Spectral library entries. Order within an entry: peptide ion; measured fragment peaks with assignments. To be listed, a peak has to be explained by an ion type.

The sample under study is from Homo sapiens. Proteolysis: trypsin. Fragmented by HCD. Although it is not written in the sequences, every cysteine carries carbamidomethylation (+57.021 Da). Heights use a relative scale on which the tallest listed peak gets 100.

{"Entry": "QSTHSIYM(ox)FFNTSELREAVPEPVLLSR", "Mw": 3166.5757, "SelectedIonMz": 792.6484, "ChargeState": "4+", "mz": [684.44, 120.08, 910.53, 955.52, 488.32, 227.10, 342.72, 199.11, 482.71, 169.13, 136.08, 898.50, 473.71, 800.36, 455.77, 587.39, 1029.05, 947.01, 1071.49, 847.98, 197.13, 964.42, 817.38, 1102.59, 637.30, 375.23, 654.32, 1121.01, 740.44, 636.31, 409.19, 175.12, 739.94, 813.48, 1080.00, 1094.08, 310.21, 1112.49, 524.20, 262.15, 311.11, 400.19, 556.25, 1111.48, 541.24, 1070.98, 216.10, 110.07, 437.18, 1035.96], "intensity": [100, 57, 54, 33, 30, 27, 27, 26, 17, 15, 14, 13, 13, 12, 11, 11, 11, 11, 11, 10, 10, 10, 9, 9, 9, 8, 8, 8, 8, 7, 7, 7, 7, 6, 6, 6, 6, 5, 5, 5, 5, 5, 5, 5, 5, 5, 4, 4, 4, 4], "ion": ["y6", "immonium F", "y8", "y17(2+)", "y4", "int. PE", "y6(2+)", "int. PE-CO", "b8(2+)", "int. VP-CO", "immonium Y", "y16(2+)", "b8-H2O(2+)", "b7-NH3", "y8(2+)", "y5", "y18(2+)", "y17-NH3(2+)", "b18-NH3(2+)", "y15(2+)", "int. VP", "b8", "b7", "y19(2+)", "b6-NH3", "y3", "b6", "b19-NH3(2+)", "y13(2+) iso1", "b6-H2O", "int. FFN", "y1", "y13(2+)", "y7", "b18(2+)", "y19-NH3(2+)", "int. PVL", "b9 iso1", "b5-NH3", "y2", "int. YM(ox)", "b7-H2O(2+)", "b9(2+)", "b9", "b5", "b18-H2O(2+)", "b2", "immonium H", "b4-NH3", "b17-NH3(2+)"]}
Assignment confidence: 99%

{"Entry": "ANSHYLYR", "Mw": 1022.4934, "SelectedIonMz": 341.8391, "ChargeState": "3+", "mz": [614.33, 468.22, 376.20, 451.27, 110.07, 225.10, 338.18, 419.71, 175.12, 136.08, 476.74, 751.39, 321.16, 169.06, 158.09, 197.10, 207.09, 186.09, 467.73, 388.16, 174.09, 597.30, 273.13, 339.14, 301.13, 321.13, 202.08], "intensity": [100, 40, 39, 31, 28, 24, 22, 22, 22, 15, 14, 12, 9, 8, 6, 5, 4, 4, 4, 4, 4, 3, 3, 3, 2, 2, 2], "ion": ["y4", "y7-NH3(2+)", "y5(2+)", "y3", "immonium H", "int. SH", "y2", "y6(2+)", "y1", "immonium Y", "y7(2+)", "y5", "y2-NH3", "b2-NH3", "a2", "int. SH-CO", "int. SH-H2O", "b2", "y7-H2O(2+)", "int. SHY", "int. NS-CO", "y4-NH3", "int. HY-CO", "int. NSH", "int. HY", "int. NSH-H2O", "int. NS"]}
Assignment confidence: 99%

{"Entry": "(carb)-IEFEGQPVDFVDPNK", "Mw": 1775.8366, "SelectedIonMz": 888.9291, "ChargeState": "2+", "mz": [1030.52, 286.14, 358.21, 157.10, 129.10, 673.32, 120.08, 277.12, 473.24, 1215.60, 834.40, 249.12, 433.21, 719.37, 259.11, 388.15, 312.15, 212.10, 406.16, 102.06, 459.22, 147.11, 261.16, 213.09, 297.12, 334.14, 315.13, 562.25, 572.30, 169.13, 186.09, 130.09, 197.13], "intensity": [100, 94, 81, 68, 68, 45, 43, 42, 36, 27, 25, 23, 22, 20, 19, 16, 15, 15, 14, 14, 14, 13, 12, 11, 11, 11, 11, 10, 10, 8, 8, 8, 7], "ion": ["y9", "b2", "y3", "b1", "a1", "int. PVDFVD", "immonium F", "int. EF", "y4", "y11", "y7", "int. EF-CO", "b3", "y6", "int. EF-H2O", "int. EFE-H2O", "int. PVD", "int. PN", "int. EFE", "immonium E", "int. PVDF", "y1", "y2", "int. DP", "int. EGQ-H2O", "int. FEG", "int. EGQ", "b4", "y5", "int. PV-CO", "int. GQ", "y1-NH3", "int. PV"]}
Assignment confidence: 99%

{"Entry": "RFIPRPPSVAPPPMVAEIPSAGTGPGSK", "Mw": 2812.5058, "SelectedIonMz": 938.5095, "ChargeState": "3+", "mz": [922.01, 858.43, 388.22, 978.55, 445.24, 1214.15, 561.33, 932.51, 1213.66, 603.31, 1104.63, 772.43, 546.29, 847.44, 822.47, 609.86, 1106.11, 658.38, 1135.12, 1185.14, 821.97, 846.94, 1070.59, 857.48, 234.14, 840.42, 216.13, 674.35, 1692.86, 129.10, 1100.55, 798.91, 1121.65, 1134.62, 798.41, 522.28, 155.08, 256.13, 147.11, 427.23], "intensity": [100, 85, 55, 54, 48, 42, 33, 33, 24, 23, 23, 20, 19, 16, 15, 15, 14, 13, 13, 13, 12, 12, 12, 12, 11, 10, 10, 10, 9, 9, 9, 9, 9, 8, 8, 7, 7, 7, 7, 7], "ion": ["b17(2+)", "y10", "y4", "b18(2+)", "y5", "b24(2+) iso1", "b10(2+)", "precursor-H2O(3+)", "b24(2+)", "y7", "b10-NH3", "b14(2+)", "y6", "y18(2+) iso1", "b15(2+) iso1", "b11(2+)", "b21(2+)", "b12(2+)", "b22(2+) iso1", "b23(2+)", "b15(2+)", "y18(2+)", "b20(2+)", "b16(2+)", "y2", "y10-H2O", "y2-H2O", "y8", "y18", "y1-H2O", "y12", "y17(2+) iso1", "b10", "b22(2+)", "y17(2+)", "int. PPPMV", "int. GP", "int. PSA", "y1", "y5-H2O"]}
Assignment confidence: 99%

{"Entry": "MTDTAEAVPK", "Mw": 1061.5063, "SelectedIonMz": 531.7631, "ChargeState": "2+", "mz": [244.17, 830.43, 205.10, 931.47, 233.10, 715.40, 129.10, 614.35, 226.16, 543.32, 272.13, 217.08, 343.23, 373.17, 147.11, 414.27, 913.47, 330.11, 417.16, 457.24, 215.09, 812.41, 130.09, 348.12, 189.09, 702.28, 522.76, 201.09, 300.12, 318.13, 449.17, 199.07, 173.09], "intensity": [100, 74, 57, 51, 31, 26, 20, 19, 18, 14, 12, 12, 11, 11, 10, 10, 8, 7, 7, 7, 6, 6, 5, 5, 4, 4, 4, 4, 4, 4, 3, 3, 3], "ion": ["y2", "y8", "a2", "y9", "b2", "y7", "y1-H2O", "y6", "y2-H2O", "y5", "int. AEA", "int. TD", "y3", "int. TAEA", "y1", "y4", "y9-H2O", "b3-H2O", "int. DTAE", "y9-H2O(2+)", "b2-H2O", "y8-H2O", "y1-NH3", "b3", "int. TD-CO", "b7-H2O", "precursor-H2O(2+)", "int. AE", "int. TDT-H2O", "int. TDT", "b4", "int. TD-H2O", "int. TA"]}
Assignment confidence: 99%

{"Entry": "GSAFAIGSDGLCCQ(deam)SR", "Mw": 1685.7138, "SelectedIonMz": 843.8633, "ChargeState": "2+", "mz": [1140.44, 1253.52, 881.36, 434.20, 1324.56, 1083.41, 416.19, 711.25, 198.09, 406.21, 175.12, 996.38, 529.28, 219.11, 216.10, 519.29, 363.16, 335.17, 290.15, 547.29, 1122.42, 627.26, 551.22, 1123.41, 191.12, 262.15], "intensity": [100, 36, 23, 21, 20, 18, 14, 12, 11, 11, 10, 10, 7, 7, 7, 6, 6, 6, 6, 5, 5, 4, 4, 4, 3, 3], "ion": ["y10", "y11", "y7", "b5", "y12", "y9", "b5-H2O", "y5", "b3-H2O", "a5", "y1", "y8", "b6-H2O", "int. AF", "b3", "a6", "b4", "a4", "int. AFA", "b6", "y10-H2O", "y11(2+)", "y4", "y10-NH3", "int. AF-CO", "y2"]}
Assignment confidence: 99%